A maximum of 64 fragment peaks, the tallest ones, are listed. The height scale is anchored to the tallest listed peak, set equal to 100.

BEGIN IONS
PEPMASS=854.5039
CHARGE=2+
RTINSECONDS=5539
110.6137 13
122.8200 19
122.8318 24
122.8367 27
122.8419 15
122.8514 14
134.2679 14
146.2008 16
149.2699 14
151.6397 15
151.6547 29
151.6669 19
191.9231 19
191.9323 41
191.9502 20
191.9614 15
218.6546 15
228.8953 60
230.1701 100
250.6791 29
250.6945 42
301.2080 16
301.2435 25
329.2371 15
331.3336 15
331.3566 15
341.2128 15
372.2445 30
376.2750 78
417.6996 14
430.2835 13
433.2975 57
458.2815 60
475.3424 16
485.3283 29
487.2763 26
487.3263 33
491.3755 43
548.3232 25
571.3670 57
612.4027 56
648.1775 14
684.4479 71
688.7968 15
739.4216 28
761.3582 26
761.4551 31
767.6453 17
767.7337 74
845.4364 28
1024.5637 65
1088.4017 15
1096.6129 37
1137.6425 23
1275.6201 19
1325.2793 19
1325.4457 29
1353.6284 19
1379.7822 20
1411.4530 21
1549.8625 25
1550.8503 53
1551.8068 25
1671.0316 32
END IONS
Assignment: [+229.1629]-VEILPEADHVK[+229.1629] [near certain, 99%]
Formula: C72[13C]8H132N16[15N]2O22 | Calculated monoisotopic mass: 1706.9973 Da | Mass error: -2.4 ppm | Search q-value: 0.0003 | From protein: Uncharacterized protein (BWR10_06665, A0A171J948) | Species: Lacticaseibacillus rhamnosus | Residues whose order the peaks leave open: P5-D8
Annotated peaks: {"y1": 376.28, "y2": 475.34, "y3": 612.40, "y7": 1024.56, "y8": 1137.64, "y10": 1379.78, "b1": 329.24, "b2": 458.28, "b3": 571.37, "b4": 684.45, "b8": 1096.61, "a1": 301.24, "a2": 430.28, "intact tag": 230.17}

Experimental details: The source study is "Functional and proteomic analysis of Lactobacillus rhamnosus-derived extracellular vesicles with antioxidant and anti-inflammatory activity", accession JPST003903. The specimen is from Lacticaseibacillus rhamnosus. Experimental condition: strain: BS-Pro-8 (KCTC 15876BP); material: bacterial vesicles (extracellular vesicles and cell-derived vesicles, pooled); method: TMT 6-plex, nano-LC C18, Orbitrap Exploris 480; tmt channels: extracellular vesicles and cell-derived vesicles. Digestion was done with trypsin. Fragmentation was carried out by HCD.